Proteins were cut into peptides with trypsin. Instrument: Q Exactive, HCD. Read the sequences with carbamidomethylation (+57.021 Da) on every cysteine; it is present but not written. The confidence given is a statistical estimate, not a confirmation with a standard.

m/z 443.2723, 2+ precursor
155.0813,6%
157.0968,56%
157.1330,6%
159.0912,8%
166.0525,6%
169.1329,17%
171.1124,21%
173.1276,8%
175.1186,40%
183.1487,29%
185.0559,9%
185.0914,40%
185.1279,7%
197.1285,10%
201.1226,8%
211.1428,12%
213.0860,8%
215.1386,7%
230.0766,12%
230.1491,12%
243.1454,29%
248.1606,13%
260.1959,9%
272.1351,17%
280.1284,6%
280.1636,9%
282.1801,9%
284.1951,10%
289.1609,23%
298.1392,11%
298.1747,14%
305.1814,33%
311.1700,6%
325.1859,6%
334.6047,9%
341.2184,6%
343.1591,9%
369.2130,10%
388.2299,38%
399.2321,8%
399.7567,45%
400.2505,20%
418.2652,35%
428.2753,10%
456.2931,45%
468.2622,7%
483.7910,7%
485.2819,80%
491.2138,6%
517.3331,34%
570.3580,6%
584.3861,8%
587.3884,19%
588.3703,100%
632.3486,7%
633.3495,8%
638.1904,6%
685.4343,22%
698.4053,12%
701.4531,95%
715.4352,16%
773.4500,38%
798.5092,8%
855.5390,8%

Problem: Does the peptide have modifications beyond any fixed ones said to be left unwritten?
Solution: No modifications to list.

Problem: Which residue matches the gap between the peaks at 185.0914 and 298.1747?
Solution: The match is leucine or isoleucine (L/I): gap 113.0833, residue mass 113.0841.

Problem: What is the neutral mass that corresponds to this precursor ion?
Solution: 884.530 Da. Working: subtract the proton mass 1.00728 from the m/z, then multiply by 2.

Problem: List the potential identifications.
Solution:
* SPLAVIGTK	confident, 99%

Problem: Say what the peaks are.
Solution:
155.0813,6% [?]
157.0968,56% [a2]
157.1330,6% [int LA-CO]
159.0912,8% [?]
166.0525,6% [?]
169.1329,17% [?]
171.1124,21% [int AV]
173.1276,8% [?]
175.1186,40% [?]
183.1487,29% [int PL-CO]
185.0559,9% [?]
185.0914,40% [b2]
185.1279,7% [int LA]
197.1285,10% [?]
201.1226,8% [y4-NH3^2+]
211.1428,12% [int PL]
213.0860,8% [?]
215.1386,7% [?]
230.0766,12% [?]
230.1491,12% [y2-H2O]
243.1454,29% [?]
248.1606,13% [y2]
260.1959,9% [?]
272.1351,17% [?]
280.1284,6% [?]
280.1636,9% [b3-H2O]
282.1801,9% [int PLA]
284.1951,10% [int LAV]
289.1609,23% [?]
298.1392,11% [?]
298.1747,14% [b3]
305.1814,33% [y3]
311.1700,6% [?]
325.1859,6% [?]
334.6047,9% [?]
341.2184,6% [a4]
343.1591,9% [?]
369.2130,10% [b4]
388.2299,38% [?]
399.2321,8% [?]
399.7567,45% [y8^2+]
400.2505,20% [y4-H2O]
418.2652,35% [y4]
428.2753,10% [?]
456.2931,45% [?]
468.2622,7% [?]
483.7910,7% [?]
485.2819,80% [?]
491.2138,6% [?]
517.3331,34% [y5]
570.3580,6% [y6-H2O]
584.3861,8% [?]
587.3884,19% [?]
588.3703,100% [y6]
632.3486,7% [?]
633.3495,8% [?]
638.1904,6% [?]
685.4343,22% [?]
698.4053,12% [?]
701.4531,95% [y7]
715.4352,16% [?]
773.4500,38% [?]
798.5092,8% [y8]
855.5390,8% [?]

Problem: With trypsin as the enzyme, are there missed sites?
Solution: No missed sites.

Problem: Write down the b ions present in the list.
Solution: b2, b3 and b4.

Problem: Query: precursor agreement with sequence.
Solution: Referenced to the computed m/z of 443.2738, the error is -3.5 ppm.